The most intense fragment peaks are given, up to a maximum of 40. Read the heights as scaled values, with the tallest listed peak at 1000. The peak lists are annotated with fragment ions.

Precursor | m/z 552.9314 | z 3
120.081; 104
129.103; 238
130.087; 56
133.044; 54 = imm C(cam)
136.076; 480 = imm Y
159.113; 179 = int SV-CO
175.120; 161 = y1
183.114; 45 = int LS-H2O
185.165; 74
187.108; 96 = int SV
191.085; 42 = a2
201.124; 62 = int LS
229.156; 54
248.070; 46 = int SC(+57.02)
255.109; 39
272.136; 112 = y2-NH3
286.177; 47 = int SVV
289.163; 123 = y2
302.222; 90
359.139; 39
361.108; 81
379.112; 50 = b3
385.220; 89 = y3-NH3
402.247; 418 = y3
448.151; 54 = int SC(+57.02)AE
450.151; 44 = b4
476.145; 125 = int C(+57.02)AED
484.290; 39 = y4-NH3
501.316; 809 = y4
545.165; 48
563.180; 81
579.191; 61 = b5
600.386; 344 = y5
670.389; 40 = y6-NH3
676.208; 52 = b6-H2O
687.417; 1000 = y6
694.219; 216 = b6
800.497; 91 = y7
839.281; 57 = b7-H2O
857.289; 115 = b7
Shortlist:
* MSC(+57.02)AEDYLSVVLNR (firm)
Modifications: carbamidomethylation on C3
Chemical formula: C69H113N19O24S2
Calculated monoisotopic mass: 1655.7647 Da
Share of listed intensity explained: 85%
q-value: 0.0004
Measured neutral mass: 1655.772 Da
Order not fixed by the main ion series: M1-C3

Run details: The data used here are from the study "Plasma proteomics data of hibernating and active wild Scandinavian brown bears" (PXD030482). Sample: Ursus arctos arctos. The protease used was trypsin. For these measurements the instrument was Q Exactive HF and fragmentation was done by HCD.